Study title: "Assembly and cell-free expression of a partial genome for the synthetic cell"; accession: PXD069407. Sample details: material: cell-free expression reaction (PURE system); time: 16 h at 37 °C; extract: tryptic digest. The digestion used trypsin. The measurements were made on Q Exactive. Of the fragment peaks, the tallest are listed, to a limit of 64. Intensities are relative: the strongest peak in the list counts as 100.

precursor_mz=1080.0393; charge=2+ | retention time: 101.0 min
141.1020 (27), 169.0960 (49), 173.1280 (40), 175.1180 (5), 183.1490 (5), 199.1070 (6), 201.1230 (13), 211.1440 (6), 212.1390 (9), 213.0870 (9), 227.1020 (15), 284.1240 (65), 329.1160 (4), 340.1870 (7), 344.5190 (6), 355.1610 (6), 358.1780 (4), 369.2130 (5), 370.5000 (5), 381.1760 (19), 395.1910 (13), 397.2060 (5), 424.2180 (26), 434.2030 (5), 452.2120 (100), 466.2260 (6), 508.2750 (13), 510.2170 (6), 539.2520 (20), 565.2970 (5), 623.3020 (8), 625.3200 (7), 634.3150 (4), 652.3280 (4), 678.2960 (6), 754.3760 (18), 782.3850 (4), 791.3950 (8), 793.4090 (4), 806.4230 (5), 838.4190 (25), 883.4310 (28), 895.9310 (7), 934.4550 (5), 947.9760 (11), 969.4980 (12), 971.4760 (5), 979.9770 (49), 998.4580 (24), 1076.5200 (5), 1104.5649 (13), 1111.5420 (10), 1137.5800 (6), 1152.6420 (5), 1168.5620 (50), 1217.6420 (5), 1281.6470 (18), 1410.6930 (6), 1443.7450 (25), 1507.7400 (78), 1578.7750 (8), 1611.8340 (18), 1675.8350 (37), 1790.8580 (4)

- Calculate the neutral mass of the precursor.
  (m/z − 1.00728) × 2 = 2158.064 Da.

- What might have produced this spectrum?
  SIPADPAPELGLDTSRPIM(+15.99)Y
Confidence: almost certain

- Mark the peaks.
  329.1160 is y2, 539.2520 is y4, 782.3850 is y6, 883.4310 is y7, 998.4580 is y8, 1111.5420 is y9, 1168.5620 is y10, 1281.6470 is y11, 1410.6930 is y12, 1507.7400 is y13, 754.3760 is y13²⁺, 1578.7750 is y14, 1675.8350 is y15, 838.4190 is y15²⁺, 1790.8580 is y16, 895.9310 is y16²⁺, 979.9770 is y18²⁺, 201.1230 is b2, 369.2130 is b4, 652.3280 is b7, 934.4550 is y8-CH4SO, 1104.5649 is y10-CH4SO, 1217.6420 is y11-CH4SO, 1443.7450 is y13-CH4SO, 1611.8340 is y15-CH4SO, 806.4230 is y15-CH4SO²⁺, 947.9760 is y18-CH4SO²⁺, 466.2260 is b5-H2O, 634.3150 is b7-H2O, 173.1280 is a2, 141.1020 is int(PA-CO), 169.0960 is int(PA), 183.1490 is int(IP-CO), 199.1070 is int(PE-CO), 211.1440 is int(IP), 213.0870 is int(DP), 227.1020 is int(PE), 284.1240 is int(PAD), 340.1870 is int(PEL), 355.1610 is int(ADPA), 358.1780 is int(PIM(+15.99)), 381.1760 is int(PADP), 395.1910 is int(PAPE), 397.2060 is int(IPAD), 452.2120 is int(PADPA), 508.2750 is int(PAPEL), 565.2970 is int(PAPELG), 625.3200 is int(PELGLD)

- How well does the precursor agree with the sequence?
  A theoretical m/z of 1080.0381 puts the error at +1.1 ppm.

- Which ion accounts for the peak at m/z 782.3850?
  What appears at m/z 782.3850 is y6, namely the last 6 residues (SRPIMY), charge 1+.